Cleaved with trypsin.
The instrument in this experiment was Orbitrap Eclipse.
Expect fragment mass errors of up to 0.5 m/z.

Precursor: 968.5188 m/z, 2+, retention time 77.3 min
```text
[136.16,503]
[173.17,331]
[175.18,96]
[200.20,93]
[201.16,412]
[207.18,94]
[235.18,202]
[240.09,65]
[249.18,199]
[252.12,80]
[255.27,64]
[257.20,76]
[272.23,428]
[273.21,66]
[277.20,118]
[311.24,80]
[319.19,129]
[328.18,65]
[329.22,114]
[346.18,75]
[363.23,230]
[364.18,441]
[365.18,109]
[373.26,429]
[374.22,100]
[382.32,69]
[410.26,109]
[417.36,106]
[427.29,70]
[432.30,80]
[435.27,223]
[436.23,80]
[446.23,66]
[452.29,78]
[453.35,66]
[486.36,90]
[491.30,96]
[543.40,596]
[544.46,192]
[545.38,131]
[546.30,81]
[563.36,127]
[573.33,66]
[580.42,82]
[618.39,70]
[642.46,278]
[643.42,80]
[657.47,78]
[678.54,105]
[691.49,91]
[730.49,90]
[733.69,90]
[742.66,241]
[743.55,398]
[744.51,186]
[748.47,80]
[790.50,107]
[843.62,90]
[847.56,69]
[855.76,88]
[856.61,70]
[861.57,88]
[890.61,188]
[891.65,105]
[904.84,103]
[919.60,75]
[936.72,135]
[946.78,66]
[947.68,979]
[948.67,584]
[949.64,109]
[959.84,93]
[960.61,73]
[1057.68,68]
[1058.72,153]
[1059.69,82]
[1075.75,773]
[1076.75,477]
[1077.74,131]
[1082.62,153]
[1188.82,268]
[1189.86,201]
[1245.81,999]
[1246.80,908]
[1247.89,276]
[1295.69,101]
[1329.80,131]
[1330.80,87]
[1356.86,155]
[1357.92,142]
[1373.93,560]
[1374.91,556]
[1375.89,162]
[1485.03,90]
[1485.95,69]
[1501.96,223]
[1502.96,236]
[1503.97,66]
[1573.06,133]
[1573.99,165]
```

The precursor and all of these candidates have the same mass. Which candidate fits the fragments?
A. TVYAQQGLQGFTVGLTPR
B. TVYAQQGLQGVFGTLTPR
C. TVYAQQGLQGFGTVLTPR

Best fit: A

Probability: 0.99
Labelled peaks:
| m/z | ion |
|---|---|
| 136.16 | immonium Y |
| 173.17 | a2 |
| 175.18 | y1 |
| 201.16 | b2 |
| 255.27 | y2-NH3 |
| 272.23 | y2 |
| 346.18 | b3-H2O |
| 364.18 | b3 |
| 365.18 | b3+i |
| 373.26 | y3 |
| 374.22 | y3+i |
| 417.36 | b4-H2O |
| 435.27 | b4 |
| 436.23 | b4+i |
| 486.36 | y4 |
| 543.40 | y5 |
| 544.46 | y5+i |
| 563.36 | b5 |
| 642.46 | y6 |
| 643.42 | y6+i |
| 691.49 | b6 |
| 730.49 | b7-H2O |
| 743.55 | y7 |
| 744.51 | y7+i |
| 748.47 | b7 |
| 843.62 | b8-H2O |
| 861.57 | b8 |
| 890.61 | y8 |
| 891.65 | y8+i |
| 947.68 | y9 |
| 948.67 | y9+i |
| 959.84 | parent-H2O^2 |
| 1057.68 | y10-H2O |
| 1058.72 | y10-NH3 |
| 1059.69 | y10-NH3+i |
| 1075.75 | y10 |
| 1076.75 | y10+i |
| 1188.82 | y11 |
| 1189.86 | y11+i |
| 1245.81 | y12 |
| 1246.80 | y12+i |
| 1356.86 | y13-NH3 |
| 1357.92 | y13-NH3+i |
| 1373.93 | y13 |
| 1374.91 | y13+i |
| 1501.96 | y14 |
| 1502.96 | y14+i |
| 1573.06 | y15 |